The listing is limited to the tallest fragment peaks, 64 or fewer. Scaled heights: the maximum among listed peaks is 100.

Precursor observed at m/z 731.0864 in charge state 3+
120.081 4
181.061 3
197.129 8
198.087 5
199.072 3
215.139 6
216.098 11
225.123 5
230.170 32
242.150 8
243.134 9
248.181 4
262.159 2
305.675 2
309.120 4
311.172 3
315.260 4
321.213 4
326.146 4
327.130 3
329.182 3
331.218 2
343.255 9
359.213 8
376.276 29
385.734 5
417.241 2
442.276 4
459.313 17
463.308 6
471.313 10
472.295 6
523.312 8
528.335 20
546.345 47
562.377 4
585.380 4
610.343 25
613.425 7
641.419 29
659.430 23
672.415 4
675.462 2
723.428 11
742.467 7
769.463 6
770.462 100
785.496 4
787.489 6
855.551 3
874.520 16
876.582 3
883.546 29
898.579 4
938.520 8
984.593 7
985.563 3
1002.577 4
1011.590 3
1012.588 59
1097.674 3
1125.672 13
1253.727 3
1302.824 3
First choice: (tmt)-LQGLEIELQSQLSM(ox)K(tmt) [medium] or (tmt)-IQGLEIELQSQLSM(ox)K(tmt) [very low]
Matched peaks under the best match:
120.081 4 ?
181.061 3 ?
197.129 8 ?
198.087 5 QS-H2O internal
199.072 3 ?
215.139 6 LE-CO internal
216.098 11 QS internal
225.123 5 LE-H2O internal
230.170 32 whole tag
242.150 8 LQ internal
243.134 9 LE internal
248.181 4 ?
262.159 2 y2++
305.675 2 y3++
309.120 4 ?
311.172 3 LQS-H2O internal
315.260 4 a1+
321.213 4 ?
326.146 4 ?
327.130 3 ?
329.182 3 LQS internal
331.218 2 ?
343.255 9 b1+
359.213 8 ?
376.276 29 y1+
385.734 5 ?
417.241 2 y5-H2O++
442.276 4 ?
459.313 17 y2-CH4SO+
463.308 6 ?
471.313 10 b2+
472.295 6 ?
523.312 8 y2+
528.335 20 b3+
546.345 47 y3-CH4SO+
562.377 4 ?
585.380 4 ?
610.343 25 y3+
613.425 7 a4+
641.419 29 b4+
659.430 23 y4-CH4SO+
672.415 4 ?
675.462 2 ?
723.428 11 y4+
742.467 7 a5+
769.463 6 ?
770.462 100 b5+
785.496 4 ?
787.489 6 y5-CH4SO+
855.551 3 a6+
874.520 16 y6-CH4SO+
876.582 3 ?
883.546 29 b6+
898.579 4 ?
938.520 8 y6+
984.593 7 a7+
985.563 3 ?
1002.577 4 y7-CH4SO+
1011.590 3 ?
1012.588 59 b7+
1097.674 3 a8+
1125.672 13 b8+
1253.727 3 b9+
1302.824 3 ?

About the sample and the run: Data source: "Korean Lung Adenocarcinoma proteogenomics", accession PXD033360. The sample originates from Homo sapiens. Conditions of this sample: material: lung tissue; clinical group: never-smoker lung adenocarcinoma without EGFR or ALK alteration; extract: tryptic peptides, high-pH reversed-phase fraction, global proteome; fraction: 6. Digestion of the proteins employed trypsin. Spectra from Q Exactive, fragmentation method HCD.